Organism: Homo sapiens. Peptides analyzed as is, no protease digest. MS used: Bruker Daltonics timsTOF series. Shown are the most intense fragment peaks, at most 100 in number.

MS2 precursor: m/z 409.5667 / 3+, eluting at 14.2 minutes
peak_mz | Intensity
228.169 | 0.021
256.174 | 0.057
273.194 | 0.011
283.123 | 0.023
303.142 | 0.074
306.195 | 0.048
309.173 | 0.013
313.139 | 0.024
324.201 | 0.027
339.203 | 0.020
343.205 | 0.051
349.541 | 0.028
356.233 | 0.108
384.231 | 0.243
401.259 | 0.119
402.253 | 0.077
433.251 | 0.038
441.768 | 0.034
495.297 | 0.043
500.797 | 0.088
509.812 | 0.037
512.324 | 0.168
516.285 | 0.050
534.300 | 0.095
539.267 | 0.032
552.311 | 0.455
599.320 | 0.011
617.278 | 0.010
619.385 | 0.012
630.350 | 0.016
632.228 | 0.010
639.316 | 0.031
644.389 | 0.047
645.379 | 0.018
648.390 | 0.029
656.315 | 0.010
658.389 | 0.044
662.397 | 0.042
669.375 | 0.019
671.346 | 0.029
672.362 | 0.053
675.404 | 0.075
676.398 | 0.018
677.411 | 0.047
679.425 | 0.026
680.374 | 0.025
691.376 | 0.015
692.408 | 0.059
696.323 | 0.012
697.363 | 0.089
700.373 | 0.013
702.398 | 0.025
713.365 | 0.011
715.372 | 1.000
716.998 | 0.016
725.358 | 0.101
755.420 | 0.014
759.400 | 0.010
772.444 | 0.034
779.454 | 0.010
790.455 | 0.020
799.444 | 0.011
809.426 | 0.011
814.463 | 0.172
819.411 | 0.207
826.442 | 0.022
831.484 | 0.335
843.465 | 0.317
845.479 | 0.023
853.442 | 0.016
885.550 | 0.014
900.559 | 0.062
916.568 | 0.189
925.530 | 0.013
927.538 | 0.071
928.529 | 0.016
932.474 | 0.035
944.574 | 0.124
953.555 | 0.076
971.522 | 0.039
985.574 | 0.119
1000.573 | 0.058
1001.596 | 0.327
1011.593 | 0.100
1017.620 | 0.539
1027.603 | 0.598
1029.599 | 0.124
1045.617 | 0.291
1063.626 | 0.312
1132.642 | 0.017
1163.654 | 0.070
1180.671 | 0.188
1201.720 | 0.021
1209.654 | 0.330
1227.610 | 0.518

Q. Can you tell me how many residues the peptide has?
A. The peptide has 9 residues.

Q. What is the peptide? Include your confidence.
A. RVQKYRITY
Chance of being right: 0.99

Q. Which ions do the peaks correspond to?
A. {"y_2": 283.123, "y_4": 552.311, "y_5": 715.372, "y_6": 843.465, "y_7": 971.522, "b_2": 256.174, "b_3": 384.231, "b_4": 512.324, "b_6": 831.484, "b_7": 944.574, "b_8": 1045.617, "y_4-18": 534.300, "y_5-18": 697.363, "y_6-17": 826.442, "b_4-17": 495.297, "b_6-17": 814.463, "b_7-17": 927.538, "b_8-18": 1027.603, "a_3": 356.233, "a_7": 916.568, "a_8": 1017.620, "internal-YRI": 433.251, "b_7-17 iso1": 928.529}